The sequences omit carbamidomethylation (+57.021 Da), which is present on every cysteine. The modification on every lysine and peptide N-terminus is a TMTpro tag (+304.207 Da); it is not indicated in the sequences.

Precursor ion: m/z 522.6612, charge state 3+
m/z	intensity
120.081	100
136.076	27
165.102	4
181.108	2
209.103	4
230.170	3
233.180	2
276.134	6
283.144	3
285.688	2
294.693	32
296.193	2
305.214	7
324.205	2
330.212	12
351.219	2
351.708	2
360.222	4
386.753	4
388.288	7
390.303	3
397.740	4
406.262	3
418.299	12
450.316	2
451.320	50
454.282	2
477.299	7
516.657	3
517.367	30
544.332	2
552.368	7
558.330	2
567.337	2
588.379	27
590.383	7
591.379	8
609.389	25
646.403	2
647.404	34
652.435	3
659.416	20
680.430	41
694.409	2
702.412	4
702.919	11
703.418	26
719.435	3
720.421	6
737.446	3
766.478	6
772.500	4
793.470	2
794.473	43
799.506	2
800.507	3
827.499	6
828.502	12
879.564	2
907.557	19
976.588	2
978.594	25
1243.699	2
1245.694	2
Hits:
1. TALGFLAHK (confidence 0.99)
Modifications: only the fixed ones; Error: +2.0 ppm; Intensity explained: 59%; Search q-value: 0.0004; Species: Mus musculus; Measured neutral mass: 1564.962 Da; Termini: one end was not made by the enzyme; Order taken from the database: none
Fragment annotation: {"immonium F": 120.081, "AH-CO internal": 181.108, "AH internal": 209.103, "y2++": 294.693, "cleaved tag": 305.214, "y3++": 330.212, "y4++": 386.753, "b1": 406.262, "y1": 451.320, "b2": 477.299, "prec-H2O+++": 516.657, "b8++": 558.330, "y2": 588.379, "b3": 590.383, "b4": 647.404, "y3": 659.416, "a5": 766.478, "y4": 772.500, "b5": 794.473, "a6": 879.564, "b6": 907.557, "y6": 976.588, "b7": 978.594}

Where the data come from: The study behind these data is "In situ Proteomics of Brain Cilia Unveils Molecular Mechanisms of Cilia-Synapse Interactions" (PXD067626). Source organism: Mus musculus. Conditions of this sample: extract: streptavidin-enriched biotinylated proteins; fraction: fraction 11. Peptides were generated by digestion with trypsin. Fragmented using HCD.